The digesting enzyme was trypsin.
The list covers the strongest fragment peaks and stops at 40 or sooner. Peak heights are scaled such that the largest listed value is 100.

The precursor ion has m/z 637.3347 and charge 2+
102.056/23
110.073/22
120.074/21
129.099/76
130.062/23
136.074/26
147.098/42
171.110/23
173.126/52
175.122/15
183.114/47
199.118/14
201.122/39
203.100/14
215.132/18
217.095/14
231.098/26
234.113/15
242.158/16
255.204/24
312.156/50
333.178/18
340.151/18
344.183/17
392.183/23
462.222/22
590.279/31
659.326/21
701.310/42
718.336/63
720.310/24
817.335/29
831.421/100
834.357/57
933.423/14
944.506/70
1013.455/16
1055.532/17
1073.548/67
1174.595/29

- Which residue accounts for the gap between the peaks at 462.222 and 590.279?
  Difference 128.057, in line with glutamine (Q) (residue mass 128.059).

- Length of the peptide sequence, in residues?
  It contains 11 residues.

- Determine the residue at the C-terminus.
  Residue: lysine (K).

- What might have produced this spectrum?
  VTELLQQEGEK
Confidence in the match: almost certain

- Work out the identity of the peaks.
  [(102.056, "immonium E"), (183.114, "b2-H2O"), (201.122, "b2"), (231.098, "internal TE"), (312.156, "b3-H2O"), (333.178, "y3"), (344.183, "internal TEL"), (462.222, "y4"), (590.279, "y5"), (701.310, "y6-NH3"), (718.336, "y6"), (831.421, "y7"), (944.506, "y8"), (1055.532, "y9-H2O"), (1073.548, "y9"), (1174.595, "y10")]

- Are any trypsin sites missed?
  Zero missed sites.

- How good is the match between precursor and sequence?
  Using the theoretical m/z of 637.3353, one obtains an error of -1.0 ppm.

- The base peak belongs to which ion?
  That peak, m/z 831.421, is y7: the last 7 residues (LQQEGEK), charge 1+.